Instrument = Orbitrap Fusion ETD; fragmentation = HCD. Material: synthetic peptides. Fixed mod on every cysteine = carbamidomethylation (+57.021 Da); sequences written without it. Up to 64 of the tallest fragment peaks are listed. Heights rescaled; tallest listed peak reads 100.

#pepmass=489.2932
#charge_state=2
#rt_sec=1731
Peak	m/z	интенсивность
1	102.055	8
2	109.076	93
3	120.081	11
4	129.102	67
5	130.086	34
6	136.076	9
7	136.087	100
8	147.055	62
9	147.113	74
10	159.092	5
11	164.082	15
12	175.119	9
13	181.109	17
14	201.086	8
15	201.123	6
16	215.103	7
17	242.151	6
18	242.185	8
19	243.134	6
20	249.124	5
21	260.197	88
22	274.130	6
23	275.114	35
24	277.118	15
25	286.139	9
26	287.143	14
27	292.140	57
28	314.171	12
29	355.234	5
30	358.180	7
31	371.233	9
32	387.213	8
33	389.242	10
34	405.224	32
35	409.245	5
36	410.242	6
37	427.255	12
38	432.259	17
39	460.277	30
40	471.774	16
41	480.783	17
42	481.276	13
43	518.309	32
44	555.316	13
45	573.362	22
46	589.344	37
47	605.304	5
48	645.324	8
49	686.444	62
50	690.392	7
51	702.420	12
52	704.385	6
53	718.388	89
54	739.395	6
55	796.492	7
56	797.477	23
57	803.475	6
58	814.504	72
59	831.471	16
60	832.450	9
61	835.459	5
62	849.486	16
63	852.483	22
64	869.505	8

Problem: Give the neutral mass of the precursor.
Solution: By the relation M = (m/z − 1.00728) × 2, M is 976.572 Da.

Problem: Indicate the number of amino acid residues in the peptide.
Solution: Number of residues: 8.

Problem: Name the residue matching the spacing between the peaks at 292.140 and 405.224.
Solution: The step is 113.084; leucine or isoleucine (L/I) has residue mass 113.084 and matches it.

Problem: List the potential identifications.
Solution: [+26.0157]-HQIIAELK 85%

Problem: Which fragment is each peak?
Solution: 147.113 is y1 +K; 260.197 is y2 +L; 389.242 is y3 +E; 460.277 is y4 +A; 573.362 is y5 +I; 686.444 is y6 +I; 814.504 is y7 +Q; 164.082 is b1 +[+26.0157]-H; 292.140 is b2 +Q; 405.224 is b3 +I; 518.309 is b4 +I; 589.344 is b5 +A; 718.388 is b6 +E; 831.471 is b7 +L; 129.102 is y1-H2O; 130.086 is y1-NH3; 242.185 is y2-H2O; 371.233 is y3-H2O; 796.492 is y7-H2O; 797.477 is y7-NH3; 274.130 is b2-H2O; 275.114 is b2-NH3; 387.213 is b3-H2O; 136.087 is a1; 690.392 is a6; 803.475 is a7; 480.783 is precursor-NH3^2; 201.086 is int. AE; 242.151 is int. QI; 243.134 is int. EL; 314.171 is int. IAE; 355.234 is int. QII; 427.255 is int. IIAE; 102.055 is E immonium

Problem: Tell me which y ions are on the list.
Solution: y1, y2, y3, y4, y5, y6 and y7.

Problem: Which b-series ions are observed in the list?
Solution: b1, b2, b3, b4, b5, b6 and b7.

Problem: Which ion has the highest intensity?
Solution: What appears at m/z 136.087 is a1, namely the first residue (H), charge 1+, minus CO.